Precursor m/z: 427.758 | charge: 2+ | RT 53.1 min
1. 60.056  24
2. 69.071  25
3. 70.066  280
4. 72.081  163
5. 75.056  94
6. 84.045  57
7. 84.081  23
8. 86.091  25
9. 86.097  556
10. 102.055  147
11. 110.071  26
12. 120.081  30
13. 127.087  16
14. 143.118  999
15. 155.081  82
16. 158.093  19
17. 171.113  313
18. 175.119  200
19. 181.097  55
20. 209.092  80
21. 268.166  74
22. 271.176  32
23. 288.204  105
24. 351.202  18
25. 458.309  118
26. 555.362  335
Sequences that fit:
1. GIEPGLLR: 0.99
Elemental formula: C38H67N11O11; Monoisotopic mass: 853.5022 Da; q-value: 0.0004; Measured neutral mass: 853.501 Da; Residues the ladder does not order: G1-I2, G5-L6
Assignments:
143.118 → a2
86.097 → immonium L/I
555.362 → y5
171.113 → b2
70.066 → immonium P
175.119 → y1
102.055 → immonium E
458.309 → y4
288.204 → y2
155.081 → PG internal
268.166 → PGL internal
84.045 → immonium E-18
271.176 → y2-17
158.093 → y1-17
127.087 → PG-28 internal

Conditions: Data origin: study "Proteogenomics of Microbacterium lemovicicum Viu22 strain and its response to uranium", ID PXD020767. Sample from Microbacterium sp. LEw-1055. Digested with trypsin. The measurements were made on Q Exactive HF.